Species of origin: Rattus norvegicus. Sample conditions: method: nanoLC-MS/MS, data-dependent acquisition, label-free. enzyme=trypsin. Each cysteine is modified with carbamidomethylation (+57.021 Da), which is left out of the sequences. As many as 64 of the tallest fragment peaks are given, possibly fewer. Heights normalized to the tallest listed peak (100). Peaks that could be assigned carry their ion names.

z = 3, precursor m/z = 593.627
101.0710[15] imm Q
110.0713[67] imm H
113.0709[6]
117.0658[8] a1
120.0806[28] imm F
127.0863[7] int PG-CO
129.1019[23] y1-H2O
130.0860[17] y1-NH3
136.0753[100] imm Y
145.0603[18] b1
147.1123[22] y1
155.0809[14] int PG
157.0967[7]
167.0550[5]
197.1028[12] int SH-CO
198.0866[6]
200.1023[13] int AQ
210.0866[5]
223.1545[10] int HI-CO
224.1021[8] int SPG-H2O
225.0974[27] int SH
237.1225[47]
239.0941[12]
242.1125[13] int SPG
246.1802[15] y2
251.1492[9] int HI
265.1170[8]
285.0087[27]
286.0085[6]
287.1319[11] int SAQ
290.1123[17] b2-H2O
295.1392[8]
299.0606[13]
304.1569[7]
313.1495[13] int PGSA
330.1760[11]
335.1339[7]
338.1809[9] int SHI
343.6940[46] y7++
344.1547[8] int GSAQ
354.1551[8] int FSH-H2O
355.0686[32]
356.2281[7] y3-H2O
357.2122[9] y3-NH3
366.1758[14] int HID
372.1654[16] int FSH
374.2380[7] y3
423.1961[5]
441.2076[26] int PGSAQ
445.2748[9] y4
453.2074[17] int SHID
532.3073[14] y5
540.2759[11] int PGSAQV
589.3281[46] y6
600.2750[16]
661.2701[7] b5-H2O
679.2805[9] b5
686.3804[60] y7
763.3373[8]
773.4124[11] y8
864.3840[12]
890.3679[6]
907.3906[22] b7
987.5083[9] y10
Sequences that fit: {"(carb)-TYFSHIDVSPGSAQVK": "90%"}
Formula: C79H119N21O26
Theoretical neutral mass: 1777.8635 Da
Intensity explained: 77%
Backbone bonds with an ion: 12 of 15
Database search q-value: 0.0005
Observed mass: 1777.859 Da
Stretches of unproven order: Y2-H5